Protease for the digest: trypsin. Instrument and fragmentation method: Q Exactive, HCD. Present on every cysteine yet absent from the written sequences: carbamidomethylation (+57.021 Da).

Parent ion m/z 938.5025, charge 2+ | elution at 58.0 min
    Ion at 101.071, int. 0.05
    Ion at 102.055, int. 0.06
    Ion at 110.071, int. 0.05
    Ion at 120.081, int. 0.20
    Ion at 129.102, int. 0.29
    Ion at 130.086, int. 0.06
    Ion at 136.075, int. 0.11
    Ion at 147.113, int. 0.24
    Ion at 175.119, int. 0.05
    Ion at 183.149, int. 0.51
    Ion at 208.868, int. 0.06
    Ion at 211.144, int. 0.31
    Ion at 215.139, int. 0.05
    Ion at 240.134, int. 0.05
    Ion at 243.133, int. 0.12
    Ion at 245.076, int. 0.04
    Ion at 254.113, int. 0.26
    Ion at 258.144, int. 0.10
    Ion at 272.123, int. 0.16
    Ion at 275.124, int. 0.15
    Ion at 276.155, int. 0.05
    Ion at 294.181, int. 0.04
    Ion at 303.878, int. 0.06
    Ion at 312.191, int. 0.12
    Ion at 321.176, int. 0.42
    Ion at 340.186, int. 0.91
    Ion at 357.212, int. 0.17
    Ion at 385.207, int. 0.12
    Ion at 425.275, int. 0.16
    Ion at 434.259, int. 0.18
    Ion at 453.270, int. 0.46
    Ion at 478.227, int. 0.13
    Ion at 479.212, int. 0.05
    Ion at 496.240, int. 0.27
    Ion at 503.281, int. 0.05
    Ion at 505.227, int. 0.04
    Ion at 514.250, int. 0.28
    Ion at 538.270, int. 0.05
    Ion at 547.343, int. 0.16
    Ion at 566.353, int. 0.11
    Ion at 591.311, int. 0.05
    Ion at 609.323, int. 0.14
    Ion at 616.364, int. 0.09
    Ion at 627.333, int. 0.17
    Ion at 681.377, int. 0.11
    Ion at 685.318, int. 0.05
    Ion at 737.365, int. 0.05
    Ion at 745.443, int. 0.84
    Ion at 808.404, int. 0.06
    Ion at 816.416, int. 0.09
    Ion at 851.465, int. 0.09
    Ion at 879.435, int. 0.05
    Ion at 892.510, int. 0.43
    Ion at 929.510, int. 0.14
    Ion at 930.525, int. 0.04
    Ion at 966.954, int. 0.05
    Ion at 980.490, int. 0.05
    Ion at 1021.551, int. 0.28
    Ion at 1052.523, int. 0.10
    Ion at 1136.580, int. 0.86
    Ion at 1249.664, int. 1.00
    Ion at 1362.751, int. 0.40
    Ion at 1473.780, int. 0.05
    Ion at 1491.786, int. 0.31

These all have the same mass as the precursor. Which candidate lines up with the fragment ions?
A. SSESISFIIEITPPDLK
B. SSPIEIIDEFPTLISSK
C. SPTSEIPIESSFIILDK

The answer is B. Matched fragment ions of the b and y series: 2 for A, 16 for B and 1 for C.

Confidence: 0.99
Marked peaks:
m/z 102.055: imm(E)
m/z 120.081: imm(F)
m/z 129.102: y1-H2O
m/z 130.086: y1-NH3
m/z 147.113: y1
m/z 183.149: int PI-CO
m/z 211.144: int PI
m/z 215.139: int TL
m/z 243.133: int IE
m/z 245.076: int DE
m/z 254.113: b3-H2O
m/z 272.123: b3
m/z 294.181: int PTL-H2O
m/z 312.191: int PTL
m/z 321.176: y3
m/z 340.186: int PIE
m/z 357.212: a4
m/z 385.207: b4
m/z 425.275: int PTLI
m/z 434.259: y4
m/z 453.270: int PIEI
m/z 496.240: b5-H2O
m/z 505.227: int IDEF
m/z 514.250: b5
m/z 547.343: y5
m/z 566.353: int PIEII
m/z 609.323: b6-H2O
m/z 627.333: b6
m/z 681.377: int PIEIID
m/z 745.443: y7
m/z 851.465: y15²⁺
m/z 892.510: y8
m/z 1021.551: y9
m/z 1136.580: y10
m/z 1249.664: y11
m/z 1362.751: y12
m/z 1473.780: y13-H2O
m/z 1491.786: y13